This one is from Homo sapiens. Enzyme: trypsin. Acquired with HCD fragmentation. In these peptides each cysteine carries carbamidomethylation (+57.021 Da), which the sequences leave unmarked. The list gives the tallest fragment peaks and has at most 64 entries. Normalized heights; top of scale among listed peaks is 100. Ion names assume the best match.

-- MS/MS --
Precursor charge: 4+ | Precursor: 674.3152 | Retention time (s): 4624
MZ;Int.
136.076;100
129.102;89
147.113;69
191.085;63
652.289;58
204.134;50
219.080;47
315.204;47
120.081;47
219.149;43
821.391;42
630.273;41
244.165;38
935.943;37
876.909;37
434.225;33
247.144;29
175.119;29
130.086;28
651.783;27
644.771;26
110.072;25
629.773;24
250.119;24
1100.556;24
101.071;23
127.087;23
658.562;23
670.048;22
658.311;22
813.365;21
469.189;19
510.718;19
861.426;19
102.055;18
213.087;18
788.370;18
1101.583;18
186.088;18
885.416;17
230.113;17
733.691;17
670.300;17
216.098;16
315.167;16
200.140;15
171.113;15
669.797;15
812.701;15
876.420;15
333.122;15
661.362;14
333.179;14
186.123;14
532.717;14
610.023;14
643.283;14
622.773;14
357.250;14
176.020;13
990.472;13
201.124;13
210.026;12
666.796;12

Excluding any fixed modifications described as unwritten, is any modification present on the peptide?
Yes - oxidation on M1.

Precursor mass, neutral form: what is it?
A neutral mass of 2693.232 Da follows from (m/z − 1.00728) × 4.

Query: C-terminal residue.
Lysine [K].

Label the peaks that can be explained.
147.11  y1+ +K
204.13  y2+ +G
333.18  y3+ +E
434.23  y4+ +T
661.36  y6+ +NI
861.43  y8+ +AE
990.47  y9+ +E
821.39  y15++
885.42  y16++ +Q
935.94  y17++ +T
733.69  y20+++ +TNL
219.08  b2+ +M[Oxidation]A
333.12  b3+ +N
788.37  b14++
129.10  y1-H2O+
130.09  y1-NH3+
186.12  y2-H2O+
315.17  y3-H2O+
876.42  y16-H2O++
876.91  y16-NH3++
191.09  a2+
658.31  precursor-CH4SO++++
670.05  precursor-NH3++++
186.09  internal-AN
200.14  internal-AK
216.10  internal-TN
230.11  internal-TQ
101.07  imm(Q)
102.06  imm(E)
110.07  imm(H)
136.08  imm(Y)
658.56  precursor-CH4SO++++ 13C
670.30  precursor-NH3++++ 13C

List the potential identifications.
M[Oxidation]ANYTNLTQGAKEHEEAENITEGK
Reliability: 99%

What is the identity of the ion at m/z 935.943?
The signal at m/z 935.943 is annotated y17++: the last 17 residues (TQGAKEHEEAENITEGK), charge 2+.

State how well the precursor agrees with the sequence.
The theoretical value, m/z 674.3132, yields a relative error of +2.9 ppm.